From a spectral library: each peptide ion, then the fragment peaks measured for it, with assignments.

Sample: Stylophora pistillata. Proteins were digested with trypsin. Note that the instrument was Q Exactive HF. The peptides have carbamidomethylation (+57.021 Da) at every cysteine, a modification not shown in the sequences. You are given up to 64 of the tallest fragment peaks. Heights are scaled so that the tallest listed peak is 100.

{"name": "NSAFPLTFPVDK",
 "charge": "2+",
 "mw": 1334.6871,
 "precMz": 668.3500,
 "mz": [103.334, 116.654, 120.081, 129.102, 132.727, 136.076, 143.118, 147.113, 157.061, 159.113, 169.134, 173.128, 174.087, 175.119, 176.708, 183.149, 184.072, 185.056, 185.165, 191.118, 201.123, 202.082, 207.138, 211.144, 213.411, 217.134, 221.129, 227.114, 237.098, 238.083, 245.124, 255.109, 256.093, 262.140, 273.102, 273.119, 294.181, 304.129, 312.155, 312.191, 375.166, 403.162, 413.254, 420.188, 426.111, 431.266, 440.250, 441.250, 449.756, 458.261, 459.224, 532.294, 556.314, 605.328, 623.806, 655.382, 706.377, 770.407, 788.421, 819.460, 898.503, 916.513, 1063.582, 1134.616],
 "i": [3, 2, 23, 11, 2, 6, 2, 4, 4, 2, 2, 3, 8, 5, 3, 5, 6, 3, 2, 2, 3, 61, 2, 4, 12, 2, 2, 6, 2, 4, 9, 14, 7, 8, 3, 56, 4, 2, 5, 4, 2, 2, 2, 5, 2, 2, 4, 5, 3, 52, 3, 2, 2, 14, 2, 2, 17, 6, 2, 9, 4, 100, 23, 8],
 "annotation": ["", "", "imm. F", "y(1)-H2O", "", "", "", "y(1)", "", "", "", "", "a(2)", "", "", "int(PL-CO)", "b(2)-H2O", "b(2)-NH3", "", "", "", "b(2)", "", "int(PL)", "", "", "", "", "", "", "a(3)", "b(3)-H2O", "b(3)-NH3", "y(2)", "", "b(3)", "int(PLT-H2O)", "", "int(PVD)", "int(PLT)", "", "b(4)-NH3", "", "b(4)", "", "", "y(4)-H2O", "", "y(8)-H2O++", "y(4)", "int(FPVD)", "y(9)++", "int(PLTFP)", "y(5)", "", "int(PLTFPV)", "y(6)", "", "", "y(7)", "y(8)-H2O", "y(8)", "y(9)", "y(10)"]}
Estimated probability: 0.99

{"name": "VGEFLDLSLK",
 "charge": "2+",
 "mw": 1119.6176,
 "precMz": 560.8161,
 "mz": [102.055, 103.329, 103.332, 103.355, 106.894, 114.895, 116.652, 117.047, 120.081, 129.102, 130.086, 132.725, 147.113, 152.362, 155.107, 157.097, 175.119, 176.704, 187.072, 197.128, 228.312, 229.118, 231.113, 260.197, 276.880, 277.118, 282.363, 286.139, 301.834, 334.140, 347.229, 376.186, 405.214, 418.247, 433.209, 460.311, 528.276, 575.340, 688.425, 694.312, 731.137, 755.411, 835.493, 964.537, 1003.545, 1021.556],
 "i": [14, 8, 14, 5, 7, 5, 12, 5, 42, 24, 10, 8, 22, 10, 9, 38, 14, 13, 13, 7, 6, 7, 7, 8, 6, 7, 6, 19, 14, 13, 22, 9, 6, 6, 6, 33, 7, 42, 37, 6, 7, 6, 55, 26, 13, 100],
 "annotation": ["imm. E", "", "", "", "", "", "", "", "imm. F", "a(2)", "y(1)-NH3", "", "y(1)", "", "", "b(2)", "", "", "int(GE)", "", "", "int(LD)", "", "y(2)", "", "int(EF)", "", "b(3)", "", "int(GEF)", "y(3)", "int(FLD)", "a(4)", "y(7)++", "b(4)", "y(4)", "b(5)-H2O", "y(5)", "y(6)", "", "", "", "y(7)", "y(8)", "y(9)-H2O", "y(9)"]}
Estimated probability: 0.99